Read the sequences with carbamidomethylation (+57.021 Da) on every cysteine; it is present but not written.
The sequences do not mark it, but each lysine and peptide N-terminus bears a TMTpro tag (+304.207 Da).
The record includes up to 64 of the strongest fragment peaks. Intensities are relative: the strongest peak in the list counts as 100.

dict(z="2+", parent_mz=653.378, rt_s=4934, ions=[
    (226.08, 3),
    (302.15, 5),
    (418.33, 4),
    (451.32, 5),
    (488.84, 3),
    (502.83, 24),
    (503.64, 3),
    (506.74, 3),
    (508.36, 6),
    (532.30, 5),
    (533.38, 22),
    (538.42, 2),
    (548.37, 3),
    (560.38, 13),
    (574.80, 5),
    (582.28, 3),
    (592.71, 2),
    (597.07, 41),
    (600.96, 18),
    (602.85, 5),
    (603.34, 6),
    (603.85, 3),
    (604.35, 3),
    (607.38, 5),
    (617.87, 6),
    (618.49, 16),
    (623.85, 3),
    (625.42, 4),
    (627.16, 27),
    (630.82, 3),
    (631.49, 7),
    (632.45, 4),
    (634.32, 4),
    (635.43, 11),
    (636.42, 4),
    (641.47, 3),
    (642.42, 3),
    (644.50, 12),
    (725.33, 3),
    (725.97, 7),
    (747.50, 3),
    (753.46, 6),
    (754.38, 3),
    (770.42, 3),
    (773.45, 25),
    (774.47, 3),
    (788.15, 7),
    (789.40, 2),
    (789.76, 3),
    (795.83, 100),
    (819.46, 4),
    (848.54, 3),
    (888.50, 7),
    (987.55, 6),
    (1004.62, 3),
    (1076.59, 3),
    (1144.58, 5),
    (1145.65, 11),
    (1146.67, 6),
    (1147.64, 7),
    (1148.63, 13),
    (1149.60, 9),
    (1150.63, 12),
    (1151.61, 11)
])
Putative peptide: LDTLTRPW
How sure: 99%
Modifications: only the fixed ones; Calculated mass: 1304.7413 Da; Intensity explained: 21%; Bond coverage: 6 of 7; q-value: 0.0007; Protein match: Hsp18 transcriptional regulator (KY5_7553c, A0A291QLI6); Precursor neutral mass: 1304.741 Da; Residues whose order the peaks leave open: P7-W8
Explained peaks: 302.15: y2; 418.33: b1; 502.83: b6++; 533.38: b2; 634.32: b3; 644.50: parent-H2O++; 747.50: b4; 773.45: y6; 774.47: y6 isotope; 848.54: b5; 888.50: y7; 987.55: b6-NH3; 1004.62: b6

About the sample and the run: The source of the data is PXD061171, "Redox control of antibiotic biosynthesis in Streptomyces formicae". Sample: Streptomyces formicae. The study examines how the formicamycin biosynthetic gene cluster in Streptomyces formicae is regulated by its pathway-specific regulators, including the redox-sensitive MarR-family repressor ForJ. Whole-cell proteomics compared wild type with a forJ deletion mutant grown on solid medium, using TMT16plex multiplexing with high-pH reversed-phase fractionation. The proteins had been digested by trypsin. Fragmentation by CID; spectra measured on Orbitrap Eclipse. Fragment m/z values are accurate only to about 0.5.